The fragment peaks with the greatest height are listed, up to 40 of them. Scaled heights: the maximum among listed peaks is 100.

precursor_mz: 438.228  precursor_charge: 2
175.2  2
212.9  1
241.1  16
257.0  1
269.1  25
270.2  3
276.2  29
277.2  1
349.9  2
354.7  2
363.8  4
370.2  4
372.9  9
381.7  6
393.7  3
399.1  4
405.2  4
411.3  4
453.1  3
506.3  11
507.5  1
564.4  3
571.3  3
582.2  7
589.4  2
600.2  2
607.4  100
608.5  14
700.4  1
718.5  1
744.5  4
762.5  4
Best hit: no peptide assigned

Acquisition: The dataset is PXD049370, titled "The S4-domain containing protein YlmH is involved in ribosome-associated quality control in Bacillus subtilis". Sample source (organism): Bacillus subtilis subsp. subtilis str. 168. Recorded for this sample: strain: 168; material: cells; medium: LB; extract: anti-FLAG affinity pull-down, in-gel tryptic digest. Peptides were produced with trypsin as the protease. MS instrument: Q Exactive Plus. Fragment m/z values are accurate only to about 0.5.